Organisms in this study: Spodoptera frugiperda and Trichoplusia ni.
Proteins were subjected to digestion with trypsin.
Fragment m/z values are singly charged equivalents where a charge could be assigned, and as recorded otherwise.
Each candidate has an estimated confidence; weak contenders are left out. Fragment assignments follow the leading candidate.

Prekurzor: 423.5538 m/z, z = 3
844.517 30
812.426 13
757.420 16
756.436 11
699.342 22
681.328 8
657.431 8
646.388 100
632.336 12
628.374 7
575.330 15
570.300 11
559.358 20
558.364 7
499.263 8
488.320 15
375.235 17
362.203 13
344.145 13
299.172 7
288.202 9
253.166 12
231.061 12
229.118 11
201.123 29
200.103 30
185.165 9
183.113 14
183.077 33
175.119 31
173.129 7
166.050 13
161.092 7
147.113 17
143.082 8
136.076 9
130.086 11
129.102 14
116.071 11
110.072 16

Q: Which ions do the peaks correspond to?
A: 110.072: imm H, 129.102: y(1)-H2O, 130.086: y(1)-NH3, 147.113: y(1), 201.123: a(2), 229.118: b(2), 344.145: b(3), 362.203: y(3), 499.263: y(4), 570.300: y(5), 681.328: y(6)-H2O, 699.342: y(6), 812.426: y(7)

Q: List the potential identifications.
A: {"IDDLIEAHSQK": "confident"}

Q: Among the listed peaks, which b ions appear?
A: b2 and b3.

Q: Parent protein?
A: RNA cytidine acetyltransferase (LOC118271275, A0A9R0DR79, Spodoptera frugiperda), residues 965 to 975 (not unique: other genes encoding it, 2).